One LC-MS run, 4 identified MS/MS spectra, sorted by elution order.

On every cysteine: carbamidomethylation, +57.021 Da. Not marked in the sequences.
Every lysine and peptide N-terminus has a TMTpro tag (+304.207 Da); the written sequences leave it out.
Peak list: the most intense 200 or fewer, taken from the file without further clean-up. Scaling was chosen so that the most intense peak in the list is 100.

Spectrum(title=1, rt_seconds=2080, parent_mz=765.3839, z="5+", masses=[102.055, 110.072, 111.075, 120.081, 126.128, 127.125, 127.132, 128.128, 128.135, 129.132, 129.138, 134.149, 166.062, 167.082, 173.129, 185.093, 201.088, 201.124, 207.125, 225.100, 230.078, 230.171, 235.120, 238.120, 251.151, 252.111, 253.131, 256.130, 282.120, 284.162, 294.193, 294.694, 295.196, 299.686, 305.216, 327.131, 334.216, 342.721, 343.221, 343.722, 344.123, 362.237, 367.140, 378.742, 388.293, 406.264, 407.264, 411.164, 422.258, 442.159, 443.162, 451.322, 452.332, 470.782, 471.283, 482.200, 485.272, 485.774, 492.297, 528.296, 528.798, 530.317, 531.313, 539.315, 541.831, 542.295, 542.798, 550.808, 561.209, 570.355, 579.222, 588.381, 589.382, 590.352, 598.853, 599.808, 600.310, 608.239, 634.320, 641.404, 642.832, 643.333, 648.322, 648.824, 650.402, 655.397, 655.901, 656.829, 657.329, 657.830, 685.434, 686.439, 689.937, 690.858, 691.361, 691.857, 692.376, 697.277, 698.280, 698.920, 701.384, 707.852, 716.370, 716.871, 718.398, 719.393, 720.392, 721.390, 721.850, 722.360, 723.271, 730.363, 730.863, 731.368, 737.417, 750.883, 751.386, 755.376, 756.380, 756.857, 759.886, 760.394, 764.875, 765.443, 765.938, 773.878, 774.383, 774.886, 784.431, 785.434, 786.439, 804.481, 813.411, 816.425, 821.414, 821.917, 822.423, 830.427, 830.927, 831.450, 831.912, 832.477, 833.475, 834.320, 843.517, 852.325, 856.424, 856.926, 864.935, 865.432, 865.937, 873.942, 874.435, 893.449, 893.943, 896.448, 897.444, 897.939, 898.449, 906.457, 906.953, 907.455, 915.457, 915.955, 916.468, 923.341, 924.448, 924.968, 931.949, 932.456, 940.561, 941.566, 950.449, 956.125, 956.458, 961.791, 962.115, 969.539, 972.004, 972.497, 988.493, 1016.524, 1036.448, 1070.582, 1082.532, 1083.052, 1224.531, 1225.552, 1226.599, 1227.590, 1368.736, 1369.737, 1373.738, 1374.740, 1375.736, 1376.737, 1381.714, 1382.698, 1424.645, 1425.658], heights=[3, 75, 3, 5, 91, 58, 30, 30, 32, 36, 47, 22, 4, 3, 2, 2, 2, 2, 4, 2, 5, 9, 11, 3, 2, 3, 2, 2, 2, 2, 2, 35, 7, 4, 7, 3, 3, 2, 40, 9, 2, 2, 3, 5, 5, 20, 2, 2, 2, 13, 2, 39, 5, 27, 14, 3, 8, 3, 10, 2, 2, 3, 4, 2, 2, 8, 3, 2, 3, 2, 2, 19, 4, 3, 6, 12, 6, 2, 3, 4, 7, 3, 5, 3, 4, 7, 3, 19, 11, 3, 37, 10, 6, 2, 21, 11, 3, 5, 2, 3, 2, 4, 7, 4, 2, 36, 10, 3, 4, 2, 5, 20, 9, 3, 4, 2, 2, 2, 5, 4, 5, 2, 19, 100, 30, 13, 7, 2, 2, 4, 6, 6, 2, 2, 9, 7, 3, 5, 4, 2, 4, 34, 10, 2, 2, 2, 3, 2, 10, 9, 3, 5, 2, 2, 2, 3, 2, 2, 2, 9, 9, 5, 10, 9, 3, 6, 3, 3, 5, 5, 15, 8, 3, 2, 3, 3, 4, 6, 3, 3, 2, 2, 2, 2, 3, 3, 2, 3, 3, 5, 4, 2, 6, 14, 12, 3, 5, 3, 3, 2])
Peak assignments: 451.32 (y1+ +K) | 588.38 (y2+ +H) | 294.69 (y2++) | 685.43 (y3+ +P) | 343.22 (y3++) | 378.74 (y4++ +A) | 422.26 (y5++ +S) | 940.56 (y6+ +P) | 470.78 (y6++) | 528.30 (y7++ +D) | 642.83 (y9++ +ND) | 1381.71 (y10+ +P) | 691.36 (y10++) | 759.89 (y11++ +H) | 831.91 (y13++ +GS) | 896.45 (y14++ +E) | 931.95 (y15++ +A) | 988.49 (y16++ +I) | 1082.53 (y18++ +ST) | 406.26 (b1+ +T) | 590.35 (b3+ +PS) | 719.39 (b4+ +E) | 832.48 (b5+ +L) | 969.54 (b6+ +H) | 485.27 (b6++) | 542.30 (b7++ +N) | 599.81 (b8++ +D) | 656.83 (b9++ +N) | 730.36 (b10++ +F) | 773.88 (b11++ +S) | 830.43 (b12++ +L) | 873.94 (b13++ +S) | 1016.52 (b16++ +TIA) | 961.79 (b24+++) | 634.32 (y9-NH3++) | 750.88 (y11-H2O++) | 701.38 (b4-H2O+) | 648.32 (b9-NH3++) | 721.85 (b10-NH3++) | 821.41 (b12-H2O++) | 864.94 (b13-H2O++) | 915.46 (b14-H2O++) | 972.00 (b15-H2O++) | 804.48 (a5+) | 167.08 (internal PS-H2O) | 173.13 (internal SL-CO) | 185.09 (internal PS) | 201.09 (internal AE) | 201.12 (internal SL) | 207.13 (internal HP-CO) | 225.10 (internal SH) | 230.08 (internal ND) | 235.12 (internal HP) | 238.12 (internal PSA-H2O) | 251.15 (internal LH) | 252.11 (internal HN) | 256.13 (internal PSA) | 282.12 (internal GSH) | 327.13 (internal PND) | 344.12 (internal NDN) | 367.14 (internal HND) | 411.16 (internal EGSH) | 442.16 (internal PNDD) | 102.06 (E immonium) | 110.07 (H immonium) | 120.08 (F immonium) | 305.22 (tag ion) | 126.13 (reporter ion) | 127.13 (reporter ion) | 127.13 (reporter ion) | 128.13 (reporter ion) | 128.14 (reporter ion) | 129.13 (reporter ion) | 129.14 (reporter ion) | 134.15 (reporter ion) | 111.08 (H immonium isotope) | 295.20 (y2++ isotope) | 343.72 (y3++ isotope) | 407.26 (b1+ isotope) | 443.16 (internal PNDD isotope) | 471.28 (y6++ isotope) | 485.77 (b6++ isotope) | 528.80 (y7++ isotope) | 542.80 (b7++ isotope) | 589.38 (y2+ isotope) | 600.31 (b8++ isotope) | 643.33 (y9++ isotope) | 648.82 (b9-NH3++ isotope) | 657.33 (b9++ isotope) | 657.83 (b9++ 2nd isotope) | 686.44 (y3+ isotope) | 691.86 (y10++ isotope) | 720.39 (b4+ isotope) | 721.39 (b4+ 2nd isotope) | 730.86 (b10++ isotope) | 731.37 (b10++ 2nd isotope) | 751.39 (y11-H2O++ isotope) | 760.39 (y11++ isotope) | 774.38 (b11++ isotope) | 774.89 (b11++ 2nd isotope) | 821.92 (b12-H2O++ isotope) | 822.42 (b12-H2O++ 2nd isotope) | 830.93 (b12++ isotope) | 833.48 (b5+ isotope) | 865.43 (b13-H2O++ isotope) | 865.94 (b13-H2O++ 2nd isotope) | 915.96 (b14-H2O++ isotope) | 932.46 (y15++ isotope) | 941.57 (y6+ isotope)
What it could be:
  TPSELHNDNFSLSTIAEGSHPNDDPSAPHK - firm, 99%
Precursor mass error: +2.3 ppm | Intensity explained: 72% | Backbone bonds with an ion: 26 of 29 | Observed mass: 3821.883 Da | Residues whose order the peaks leave open: P2-S3, G18-S19, N22-D23

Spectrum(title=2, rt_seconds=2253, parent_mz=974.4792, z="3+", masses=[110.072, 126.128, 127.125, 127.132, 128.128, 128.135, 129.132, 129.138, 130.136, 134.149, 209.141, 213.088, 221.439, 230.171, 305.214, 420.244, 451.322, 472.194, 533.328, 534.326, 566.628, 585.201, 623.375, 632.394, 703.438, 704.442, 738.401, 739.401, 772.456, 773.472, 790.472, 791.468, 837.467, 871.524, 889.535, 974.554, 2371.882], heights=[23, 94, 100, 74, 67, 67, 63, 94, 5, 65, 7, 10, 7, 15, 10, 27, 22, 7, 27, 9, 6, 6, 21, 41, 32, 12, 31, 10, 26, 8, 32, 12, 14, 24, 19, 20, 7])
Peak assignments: 451.32 (y1+ +K) | 623.38 (y3+ +GD) | 738.40 (y4+ +D) | 837.47 (y5+ +V) | 420.24 (b1+ +D) | 533.33 (b2+ +L) | 632.39 (b3+ +V) | 703.44 (b4+ +A) | 790.47 (b5+ +S) | 889.54 (b6+ +V) | 772.46 (b5-H2O+) | 871.52 (b6-H2O+) | 213.09 (internal PD) | 110.07 (H immonium) | 305.21 (tag ion) | 126.13 (reporter ion) | 127.13 (reporter ion) | 127.13 (reporter ion) | 128.13 (reporter ion) | 128.14 (reporter ion) | 129.13 (reporter ion) | 129.14 (reporter ion) | 130.14 (reporter ion) | 134.15 (reporter ion) | 704.44 (b4+ isotope) | 739.40 (y4+ isotope)
What it could be:
  DLVASVPDMQGDGEDNHVDGDK - good, 90%
Precursor mass error: +5.2 ppm | Intensity explained: 91% | Backbone bonds with an ion: 10 of 21 | Observed mass: 2920.416 Da | Residues whose order the peaks leave open: P7-H17, G20-D21

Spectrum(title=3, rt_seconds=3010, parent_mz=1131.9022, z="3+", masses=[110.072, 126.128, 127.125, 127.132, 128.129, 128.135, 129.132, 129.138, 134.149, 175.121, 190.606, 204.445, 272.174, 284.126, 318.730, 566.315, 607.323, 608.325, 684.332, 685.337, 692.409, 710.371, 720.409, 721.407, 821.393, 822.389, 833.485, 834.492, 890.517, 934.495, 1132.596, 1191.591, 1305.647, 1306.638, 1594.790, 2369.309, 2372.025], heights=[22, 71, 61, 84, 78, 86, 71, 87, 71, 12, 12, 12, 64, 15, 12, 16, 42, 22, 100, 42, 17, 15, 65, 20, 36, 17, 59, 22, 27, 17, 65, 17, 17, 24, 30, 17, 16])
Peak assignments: 175.12 (y1+ +R) | 272.17 (y2+ +P) | 684.33 (y6+) | 821.39 (y7+ +H) | 934.50 (y8+ +L) | 607.32 (b3+ +GMN) | 720.41 (b4+ +L) | 833.49 (b5+ +L) | 890.52 (b6+ +G) | 1191.59 (b9+ +GDE) | 1305.65 (b10+ +N) | 692.41 (a4+) | 284.13 (internal GPE) | 110.07 (H immonium) | 126.13 (reporter ion) | 127.13 (reporter ion) | 127.13 (reporter ion) | 128.13 (reporter ion) | 128.14 (reporter ion) | 129.13 (reporter ion) | 129.14 (reporter ion) | 134.15 (reporter ion) | 608.33 (b3+ isotope) | 685.34 (y6+ isotope) | 721.41 (b4+ isotope) | 834.49 (b5+ isotope)
What it could be:
  GMNLLGGDENLGPEVGMQETLLHPGEEPR - good, 90%
Precursor mass error: +5.4 ppm | Intensity explained: 84% | Backbone bonds with an ion: 11 of 28 | Observed mass: 3392.685 Da | Residues whose order the peaks leave open: G1-N3, G7-E9, L11-L21, P24-E27

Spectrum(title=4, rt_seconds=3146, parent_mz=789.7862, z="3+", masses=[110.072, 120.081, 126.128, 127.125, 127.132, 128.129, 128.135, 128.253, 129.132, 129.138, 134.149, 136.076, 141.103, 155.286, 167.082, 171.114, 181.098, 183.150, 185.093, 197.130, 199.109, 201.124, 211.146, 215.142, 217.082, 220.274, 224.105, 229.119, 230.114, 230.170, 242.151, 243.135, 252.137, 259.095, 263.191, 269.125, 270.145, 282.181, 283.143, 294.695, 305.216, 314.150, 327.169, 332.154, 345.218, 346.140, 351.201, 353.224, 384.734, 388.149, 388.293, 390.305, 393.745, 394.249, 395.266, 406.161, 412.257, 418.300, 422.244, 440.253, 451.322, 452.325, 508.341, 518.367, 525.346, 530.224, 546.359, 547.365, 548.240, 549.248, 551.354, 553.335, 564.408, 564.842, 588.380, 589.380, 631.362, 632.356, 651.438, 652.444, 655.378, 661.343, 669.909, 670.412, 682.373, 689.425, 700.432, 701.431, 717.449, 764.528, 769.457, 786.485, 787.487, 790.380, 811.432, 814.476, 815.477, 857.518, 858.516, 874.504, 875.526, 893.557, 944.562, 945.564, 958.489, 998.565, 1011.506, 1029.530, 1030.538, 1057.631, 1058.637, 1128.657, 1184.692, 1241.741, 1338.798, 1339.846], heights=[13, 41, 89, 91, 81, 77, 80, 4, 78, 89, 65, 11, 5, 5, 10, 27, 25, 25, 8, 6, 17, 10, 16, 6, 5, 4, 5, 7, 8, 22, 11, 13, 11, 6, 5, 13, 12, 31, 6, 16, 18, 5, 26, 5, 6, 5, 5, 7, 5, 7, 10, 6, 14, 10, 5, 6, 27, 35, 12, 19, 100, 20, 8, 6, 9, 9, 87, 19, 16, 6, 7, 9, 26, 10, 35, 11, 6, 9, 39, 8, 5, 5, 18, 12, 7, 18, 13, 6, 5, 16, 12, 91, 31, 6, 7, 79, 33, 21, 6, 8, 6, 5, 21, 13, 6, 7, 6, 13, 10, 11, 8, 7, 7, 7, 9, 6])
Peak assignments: 451.32 (y1+ +K) | 564.41 (y2+ +L) | 651.44 (y3+ +S) | 764.53 (y4+ +L) | 893.56 (y5+ +E) | 418.30 (b1+ +I) | 546.36 (b2+ +Q) | 700.43 (b4+ +PG) | 814.48 (b5+ +N) | 998.57 (b7+ +PS) | 390.31 (a1+) | 518.37 (a2+) | 786.49 (a5+) | 269.13 (internal PGN) | 283.14 (internal QPG) | 548.24 (internal PSFTD) | 120.08 (F immonium) | 305.22 (tag ion) | 126.13 (reporter ion) | 127.13 (reporter ion) | 127.13 (reporter ion) | 128.13 (reporter ion) | 128.14 (reporter ion) | 129.13 (reporter ion) | 129.14 (reporter ion) | 134.15 (reporter ion) | 452.33 (y1+ isotope) | 547.37 (b2+ isotope) | 549.25 (internal PSFTD isotope) | 652.44 (y3+ isotope) | 701.43 (b4+ isotope) | 787.49 (a5+ isotope) | 815.48 (b5+ isotope)
What it could be:
  IQPGNPSFTDLELSLK - firm, 99%
Precursor mass error: +1.1 ppm | Intensity explained: 61% | Backbone bonds with an ion: 10 of 15 | Observed mass: 2366.337 Da | Residues whose order the peaks leave open: P3-G4, P6-S7, F8-L11

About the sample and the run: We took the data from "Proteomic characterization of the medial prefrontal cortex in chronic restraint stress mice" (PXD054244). The analysed material came from Mus musculus. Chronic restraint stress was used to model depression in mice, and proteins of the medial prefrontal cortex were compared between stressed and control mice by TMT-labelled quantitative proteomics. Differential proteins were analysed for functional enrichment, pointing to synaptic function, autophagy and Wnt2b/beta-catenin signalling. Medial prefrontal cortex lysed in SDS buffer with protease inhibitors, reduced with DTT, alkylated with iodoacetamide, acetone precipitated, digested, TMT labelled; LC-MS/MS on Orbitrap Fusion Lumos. Sample details: material: medial prefrontal cortex. The protease used was trypsin. Recorded on Orbitrap Fusion Lumos.